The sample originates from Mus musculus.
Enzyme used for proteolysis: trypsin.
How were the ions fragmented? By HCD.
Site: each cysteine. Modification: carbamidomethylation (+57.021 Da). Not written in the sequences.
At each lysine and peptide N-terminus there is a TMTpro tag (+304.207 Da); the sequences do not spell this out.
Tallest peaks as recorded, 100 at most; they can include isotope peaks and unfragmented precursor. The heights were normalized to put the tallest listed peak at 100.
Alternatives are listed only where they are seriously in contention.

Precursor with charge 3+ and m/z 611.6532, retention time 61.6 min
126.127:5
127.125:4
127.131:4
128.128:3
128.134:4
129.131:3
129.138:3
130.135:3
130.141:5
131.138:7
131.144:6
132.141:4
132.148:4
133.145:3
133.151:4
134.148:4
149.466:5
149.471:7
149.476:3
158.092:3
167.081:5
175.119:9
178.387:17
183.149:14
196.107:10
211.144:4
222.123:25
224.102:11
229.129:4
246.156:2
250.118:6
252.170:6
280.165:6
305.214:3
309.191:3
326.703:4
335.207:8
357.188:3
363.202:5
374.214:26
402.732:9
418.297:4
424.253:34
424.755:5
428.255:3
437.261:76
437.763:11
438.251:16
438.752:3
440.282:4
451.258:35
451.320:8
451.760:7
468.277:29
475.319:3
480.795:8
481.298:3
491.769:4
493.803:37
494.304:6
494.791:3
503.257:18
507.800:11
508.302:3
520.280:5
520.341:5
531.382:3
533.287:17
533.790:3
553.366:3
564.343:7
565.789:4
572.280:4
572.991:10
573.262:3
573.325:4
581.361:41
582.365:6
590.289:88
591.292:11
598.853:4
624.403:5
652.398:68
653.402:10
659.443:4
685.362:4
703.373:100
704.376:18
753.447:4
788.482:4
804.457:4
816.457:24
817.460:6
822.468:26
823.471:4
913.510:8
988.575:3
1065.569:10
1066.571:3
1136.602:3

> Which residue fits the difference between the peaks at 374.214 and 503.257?
A residue mass of 129.043, that of glutamate (E), matches the observed gap of 129.043.

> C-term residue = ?
Residue: arginine (R).

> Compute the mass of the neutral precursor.
Evaluating 3 × (m/z − 1.00728) gives 1831.938 Da.

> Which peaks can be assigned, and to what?
y1 (175.119), y2 (246.156), y4 (374.214), y5 (503.257), y6 (590.289), y7 (703.373), y8 (816.457), y9 (913.510), b1 (468.277), b2 (581.361), b3 (652.398), b4 (753.447), y1-17 (158.092), y2-17 (229.129), y4-17 (357.188), y6-18 (572.280), y6-17 (573.262), y7-18 (685.362), y10-98^2+ (491.769), b5-98 (822.468), a1 (440.282), a2 (553.366), a3 (624.403), int PI-28 (183.149), int PI (211.144), intact tag (305.214), reporter ion (126.127), reporter ion (127.125), reporter ion (127.131), reporter ion (128.128), reporter ion (128.134), reporter ion (129.131), reporter ion (129.138), reporter ion (130.135), reporter ion (130.141), reporter ion (131.138), reporter ion (131.144), reporter ion (132.141), reporter ion (132.148), reporter ion (133.145), reporter ion (133.151), reporter ion (134.148), b2 M+1 (582.365), y6 M+1 (591.292), b3 M+1 (653.402), y7 M+1 (704.376), y8 M+1 (817.460), b5-98 M+1 (823.471)

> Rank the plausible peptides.
YLATS[+79.9663]PILSEGAAR
Chance of being right: 99%

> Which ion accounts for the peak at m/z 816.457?
m/z 816.457: y8, the last 8 residues (ILSEGAAR), charge 1+.

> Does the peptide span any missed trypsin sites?
It has none.

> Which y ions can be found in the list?
y1, y2, y4, y5, y6, y7, y8 and y9.